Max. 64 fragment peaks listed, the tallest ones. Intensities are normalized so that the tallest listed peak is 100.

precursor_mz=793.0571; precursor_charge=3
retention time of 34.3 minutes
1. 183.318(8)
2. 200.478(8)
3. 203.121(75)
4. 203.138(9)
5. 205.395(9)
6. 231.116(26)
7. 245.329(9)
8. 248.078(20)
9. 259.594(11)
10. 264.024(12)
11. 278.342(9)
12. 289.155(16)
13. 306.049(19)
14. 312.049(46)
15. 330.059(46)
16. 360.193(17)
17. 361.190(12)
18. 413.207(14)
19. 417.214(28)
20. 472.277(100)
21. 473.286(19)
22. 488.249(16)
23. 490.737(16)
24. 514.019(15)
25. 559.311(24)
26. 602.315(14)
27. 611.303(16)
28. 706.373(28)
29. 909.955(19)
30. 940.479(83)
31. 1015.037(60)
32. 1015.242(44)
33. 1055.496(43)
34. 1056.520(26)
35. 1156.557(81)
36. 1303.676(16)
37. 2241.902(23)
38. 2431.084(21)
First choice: MVGGFFLNNQLTDFSFSPVEK, probability 90%
Modified residues: none; Formula: C110H161N25O32S; Bonds covered: 7 of 20; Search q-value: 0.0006; Organism: Caulobacter vibrioides
Peak assignments: a2+ at 203.121 | b2+ at 231.116 | VGGF internal at 361.190 | y4+ at 472.277 | y5+ at 559.311 | y6+ at 706.373 | y8+ at 940.479 | y9+ at 1055.496 | y10+ at 1156.557

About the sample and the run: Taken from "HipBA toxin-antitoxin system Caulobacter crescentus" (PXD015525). Species of origin: Caulobacter vibrioides NA1000. Sample conditions: strain: NA1000; material: cells; genotype: wild type; time: exponential phase; medium: PYE; extract: SCX fraction, IMAC phosphopeptide enrichment. Enzymatic digestion was performed using trypsin. Fragmentation: HCD; instrument: Q Exactive.